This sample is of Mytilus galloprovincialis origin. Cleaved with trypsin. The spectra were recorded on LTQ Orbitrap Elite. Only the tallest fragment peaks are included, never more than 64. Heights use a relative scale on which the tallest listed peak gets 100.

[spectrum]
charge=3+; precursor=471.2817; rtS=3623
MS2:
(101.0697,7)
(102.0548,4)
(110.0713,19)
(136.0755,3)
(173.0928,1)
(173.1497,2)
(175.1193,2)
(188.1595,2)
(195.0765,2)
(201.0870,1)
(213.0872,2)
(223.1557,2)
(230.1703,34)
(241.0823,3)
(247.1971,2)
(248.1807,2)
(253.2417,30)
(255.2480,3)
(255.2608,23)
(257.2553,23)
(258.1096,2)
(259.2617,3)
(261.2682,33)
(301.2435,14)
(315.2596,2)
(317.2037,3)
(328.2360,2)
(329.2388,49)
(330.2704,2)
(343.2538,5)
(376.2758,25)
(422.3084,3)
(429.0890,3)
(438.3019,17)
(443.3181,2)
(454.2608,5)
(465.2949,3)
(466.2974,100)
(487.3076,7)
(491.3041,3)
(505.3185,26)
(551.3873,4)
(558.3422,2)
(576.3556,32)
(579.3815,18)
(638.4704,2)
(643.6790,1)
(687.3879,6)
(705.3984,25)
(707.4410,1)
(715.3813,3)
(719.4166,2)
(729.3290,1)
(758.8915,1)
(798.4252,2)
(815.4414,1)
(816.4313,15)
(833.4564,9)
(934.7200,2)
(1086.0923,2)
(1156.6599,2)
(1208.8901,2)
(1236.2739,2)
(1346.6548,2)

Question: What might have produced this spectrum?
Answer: {"[TMT6plex]-VHIQEAEK[TMT6plex]": "secure, 99%"}

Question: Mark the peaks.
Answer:
| m/z | ion |
|---|---|
| 101.0697 | imm Q |
| 102.0548 | imm E |
| 110.0713 | imm H |
| 173.0928 | internal EA-CO |
| 201.0870 | internal EA |
| 230.1703 | cleaved tag |
| 258.1096 | internal QE |
| 301.2435 | a1 |
| 329.2388 | b1 |
| 376.2758 | y1 |
| 438.3019 | a2 |
| 454.2608 | b6++ |
| 466.2974 | b2 |
| 487.3076 | y2-H2O |
| 505.3185 | y2 |
| 551.3873 | a3 |
| 558.3422 | y3-H2O |
| 576.3556 | y3 |
| 579.3815 | b3 |
| 687.3879 | y4-H2O |
| 705.3984 | y4 |
| 707.4410 | b4 |
| 815.4414 | y5-H2O |
| 816.4313 | y5-NH3 |
| 833.4564 | y5 |

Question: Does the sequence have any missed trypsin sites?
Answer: There are none.

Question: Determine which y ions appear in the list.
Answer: y1, y2, y3, y4 and y5.